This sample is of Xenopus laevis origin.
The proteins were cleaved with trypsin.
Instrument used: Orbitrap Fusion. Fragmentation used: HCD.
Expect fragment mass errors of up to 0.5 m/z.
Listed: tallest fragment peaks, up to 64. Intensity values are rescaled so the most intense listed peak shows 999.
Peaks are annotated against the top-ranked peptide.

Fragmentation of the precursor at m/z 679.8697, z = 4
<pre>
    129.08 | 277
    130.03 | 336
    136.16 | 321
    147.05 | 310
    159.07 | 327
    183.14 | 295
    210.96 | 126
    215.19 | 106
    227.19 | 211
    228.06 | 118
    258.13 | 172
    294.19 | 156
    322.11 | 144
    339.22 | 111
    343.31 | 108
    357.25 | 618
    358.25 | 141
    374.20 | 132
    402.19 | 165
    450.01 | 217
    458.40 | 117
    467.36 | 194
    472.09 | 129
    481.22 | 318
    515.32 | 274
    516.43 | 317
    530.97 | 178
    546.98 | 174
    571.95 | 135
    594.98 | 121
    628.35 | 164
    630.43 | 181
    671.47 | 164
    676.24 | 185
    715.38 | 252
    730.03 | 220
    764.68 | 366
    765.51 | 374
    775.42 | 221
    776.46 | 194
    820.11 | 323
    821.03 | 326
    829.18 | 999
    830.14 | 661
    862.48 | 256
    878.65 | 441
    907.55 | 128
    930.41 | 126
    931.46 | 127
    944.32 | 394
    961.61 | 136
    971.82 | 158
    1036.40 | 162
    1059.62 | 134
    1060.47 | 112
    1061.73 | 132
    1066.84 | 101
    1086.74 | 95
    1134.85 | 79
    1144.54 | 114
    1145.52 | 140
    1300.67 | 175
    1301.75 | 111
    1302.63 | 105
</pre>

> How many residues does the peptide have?
Residues: 23.

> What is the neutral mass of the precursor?
The calculation (m/z − 1.00728) × 4 returns 2715.450 Da.

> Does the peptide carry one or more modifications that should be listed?
Yes, namely acetylation on the N-terminus.

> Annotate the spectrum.
| m/z | ion |
|---|---|
| 147.05 | y1 |
| 357.25 | y3 |
| 1145.52 | y9 |
| 764.68 | y13^2+ |
| 829.18 | y14^2+ |
| 878.65 | y15^2+ |
| 971.82 | y16^2+ |
| 1036.40 | y17^2+ |
| 322.11 | b3 |
| 775.42 | b7 |
| 961.61 | b8 |
| 481.22 | b8^2+ |
| 530.97 | b9^2+ |
| 594.98 | b10^2+ |
| 129.08 | y1-18 |
| 339.22 | y3-18 |
| 628.35 | b6-18 |
| 294.19 | a3 |
| 630.43 | b11^2+ or y10^2+ |
| 820.11 | b21^3+ or y14-18^2+ |
| 159.07 | W immonium |
| 358.25 | y3 13C |

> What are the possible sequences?
#1 [+42.0106]-AAHKPVEWVQAVVNRFDEQLPIK 99%

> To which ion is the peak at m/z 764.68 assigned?
The peak at m/z 764.68 comes from y13^2+, that is, the last 13 residues (AVVNRFDEQLPIK), charge 2+.